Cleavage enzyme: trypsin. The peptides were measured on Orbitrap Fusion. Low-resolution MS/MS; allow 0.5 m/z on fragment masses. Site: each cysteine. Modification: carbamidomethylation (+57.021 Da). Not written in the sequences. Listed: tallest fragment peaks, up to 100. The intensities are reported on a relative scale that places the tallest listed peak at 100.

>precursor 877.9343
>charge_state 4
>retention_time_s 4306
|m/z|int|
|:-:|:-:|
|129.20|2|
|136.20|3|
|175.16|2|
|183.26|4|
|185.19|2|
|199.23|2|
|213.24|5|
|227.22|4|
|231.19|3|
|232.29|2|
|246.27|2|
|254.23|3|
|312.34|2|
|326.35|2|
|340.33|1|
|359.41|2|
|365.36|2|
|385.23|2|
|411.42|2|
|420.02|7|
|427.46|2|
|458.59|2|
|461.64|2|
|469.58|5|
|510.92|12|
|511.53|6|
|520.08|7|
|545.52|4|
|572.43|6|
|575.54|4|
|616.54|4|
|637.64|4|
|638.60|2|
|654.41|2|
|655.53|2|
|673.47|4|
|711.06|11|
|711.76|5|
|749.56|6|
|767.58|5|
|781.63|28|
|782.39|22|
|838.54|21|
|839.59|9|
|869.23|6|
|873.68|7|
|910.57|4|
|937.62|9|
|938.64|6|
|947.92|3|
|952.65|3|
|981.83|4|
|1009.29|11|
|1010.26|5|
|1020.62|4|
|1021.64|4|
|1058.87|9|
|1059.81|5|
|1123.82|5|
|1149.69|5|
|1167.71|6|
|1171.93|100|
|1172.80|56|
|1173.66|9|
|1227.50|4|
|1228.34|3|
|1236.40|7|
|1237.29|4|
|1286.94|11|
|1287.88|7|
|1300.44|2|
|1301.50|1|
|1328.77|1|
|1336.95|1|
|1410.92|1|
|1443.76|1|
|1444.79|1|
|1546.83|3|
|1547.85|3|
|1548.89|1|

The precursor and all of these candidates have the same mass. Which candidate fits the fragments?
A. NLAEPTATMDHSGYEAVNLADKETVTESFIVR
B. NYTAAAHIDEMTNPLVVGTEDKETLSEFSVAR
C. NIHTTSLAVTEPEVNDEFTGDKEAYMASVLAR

C, which is NIHTTSLAVTEPEVNDEFTGDKEAYMASVLAR.

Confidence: highly likely, 90%
Ion assignments: y1 (175.16) | y2 (246.27) | y3 (359.41) | y4 (458.59) | y5 (545.52) | y6 (616.54) | y8 (910.57) | y18++ (1009.29) | y19++ (1058.87) | y21++ (1171.93) | y21+++ (781.63) | y22++ (1236.40) | y23++ (1286.94) | b3 (365.36) | b3++ (183.26) | b6 (654.41) | b7 (767.58) | b8 (838.54) | b8++ (420.02) | b9 (937.62) | b9++ (469.58) | b10++ (520.08) | b11 (1167.71) | b10-H2O (1020.62) | b10-H2O++ (510.92) | b11-H2O (1149.69) | precursor-H2O++++ (873.68) | imm. Y (136.20) | b8 M+1 (839.59) | b9 M+1 (938.64)